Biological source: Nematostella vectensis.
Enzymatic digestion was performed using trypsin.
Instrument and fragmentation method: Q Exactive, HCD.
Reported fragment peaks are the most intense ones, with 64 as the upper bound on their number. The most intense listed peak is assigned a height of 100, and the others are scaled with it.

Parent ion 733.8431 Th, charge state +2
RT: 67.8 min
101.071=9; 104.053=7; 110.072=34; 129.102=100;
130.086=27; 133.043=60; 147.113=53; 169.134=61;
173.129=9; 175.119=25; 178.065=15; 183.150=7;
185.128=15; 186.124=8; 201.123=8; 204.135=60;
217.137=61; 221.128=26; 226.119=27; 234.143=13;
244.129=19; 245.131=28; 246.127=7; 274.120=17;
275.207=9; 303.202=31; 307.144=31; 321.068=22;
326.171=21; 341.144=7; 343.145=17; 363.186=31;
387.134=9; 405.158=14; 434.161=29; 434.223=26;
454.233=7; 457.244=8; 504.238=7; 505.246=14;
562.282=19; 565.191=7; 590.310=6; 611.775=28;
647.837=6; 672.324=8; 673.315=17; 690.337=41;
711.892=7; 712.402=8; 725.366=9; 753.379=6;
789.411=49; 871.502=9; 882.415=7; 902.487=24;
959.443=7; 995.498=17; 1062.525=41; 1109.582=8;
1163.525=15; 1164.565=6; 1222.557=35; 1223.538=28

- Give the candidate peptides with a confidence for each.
  LMC(+57.02)C(+57.02)LVQQASEK
Est. probability: 0.99

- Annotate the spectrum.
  {"129.10": "y1-H2O", "217.14": "a2", "133.04": "imm(C(cam))", "147.11": "y1", "789.41": "y7", "1062.53": "y9", "690.34": "y6", "1222.56": "y10", "363.19": "y3", "611.78": "y10 2+", "245.13": "b2", "130.09": "y1-NH3", "434.22": "y4", "902.49": "y8", "562.28": "y5", "673.32": "y6-NH3", "405.16": "b3", "101.07": "imm(Q)", "672.32": "y6-H2O", "104.05": "imm(M)", "565.19": "b4"}